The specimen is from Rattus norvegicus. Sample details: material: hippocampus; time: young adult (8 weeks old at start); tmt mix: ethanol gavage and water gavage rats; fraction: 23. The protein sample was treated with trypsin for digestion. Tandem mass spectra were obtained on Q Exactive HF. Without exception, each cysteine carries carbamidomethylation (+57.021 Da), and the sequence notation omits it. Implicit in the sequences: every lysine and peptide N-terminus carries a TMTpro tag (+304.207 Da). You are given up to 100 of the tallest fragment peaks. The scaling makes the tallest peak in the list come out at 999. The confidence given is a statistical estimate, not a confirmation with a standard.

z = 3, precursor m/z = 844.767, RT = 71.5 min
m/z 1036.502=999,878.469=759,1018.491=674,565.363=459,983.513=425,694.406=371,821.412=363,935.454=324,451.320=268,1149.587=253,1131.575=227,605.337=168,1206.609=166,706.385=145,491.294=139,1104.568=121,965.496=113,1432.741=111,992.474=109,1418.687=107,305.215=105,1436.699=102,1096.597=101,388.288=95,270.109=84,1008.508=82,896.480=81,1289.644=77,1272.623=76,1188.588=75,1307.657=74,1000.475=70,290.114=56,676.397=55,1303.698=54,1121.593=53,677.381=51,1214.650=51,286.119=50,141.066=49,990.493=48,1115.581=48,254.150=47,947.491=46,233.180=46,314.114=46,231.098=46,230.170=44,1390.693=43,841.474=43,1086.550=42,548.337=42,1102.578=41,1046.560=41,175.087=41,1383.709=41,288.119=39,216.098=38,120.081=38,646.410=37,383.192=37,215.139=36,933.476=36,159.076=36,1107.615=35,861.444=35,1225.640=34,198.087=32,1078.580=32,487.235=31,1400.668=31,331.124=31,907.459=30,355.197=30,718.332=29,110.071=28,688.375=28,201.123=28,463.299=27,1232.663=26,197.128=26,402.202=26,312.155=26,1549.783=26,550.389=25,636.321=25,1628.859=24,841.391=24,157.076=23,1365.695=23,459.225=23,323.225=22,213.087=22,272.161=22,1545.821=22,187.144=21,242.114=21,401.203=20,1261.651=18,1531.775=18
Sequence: WNTDNTLGTEISW(ox)ENK, probability 0.90
Molecular formula: C99[13C]14H172N24[15N]4O37 | From protein: Non-selective voltage-gated ion channel VDAC3 (Vdac3, Q9R1Z0) | Residues: 75-90 | Neutral mass: 2531.279 Da
Identified fragments:
* 451.320 = y1
* 565.363 = y2
* 694.406 = y3
* 896.480 = y4
* 983.513 = y5
* 1096.597 = y6
* 1225.640 = y7
* 1383.709 = y9
* 491.294 = b1
* 605.337 = b2
* 706.385 = b3
* 821.412 = b4
* 935.454 = b5
* 1036.502 = b6
* 1149.587 = b7
* 1206.609 = b8
* 1307.657 = b9
* 1436.699 = b10
* 1549.783 = b11
* 548.337 = y2-NH3
* 676.397 = y3-H2O
* 677.381 = y3-NH3
* 878.469 = y4-H2O
* 965.496 = y5-H2O
* 1078.580 = y6-H2O
* 1365.695 = y9-H2O
* 688.375 = b3-H2O
* 1018.491 = b6-H2O
* 1131.575 = b7-H2O
* 1188.588 = b8-H2O
* 1289.644 = b9-H2O
* 1418.687 = b10-H2O
* 1531.775 = b11-H2O
* 463.299 = a1
* 907.459 = a5
* 1008.508 = a6
* 1121.593 = a7
* 141.066 = internal GT-H2O
* 159.076 = internal GT
* 187.144 = internal TL-CO
* 197.128 = internal TL-H2O
* 198.087 = internal NT-H2O
* 201.123 = internal IS
* 213.087 = internal TE-H2O
* 215.139 = internal TL
* 216.098 = internal NT
* 231.098 = internal TE
* 254.150 = internal TLG-H2O
* 270.109 = internal GTE-H2O
* 272.161 = internal TLG
* 288.119 = internal GTE
* 290.114 = internal SW(ox)
* 331.124 = internal NTD
* 401.203 = internal LGTE
* 305.215 = tag ion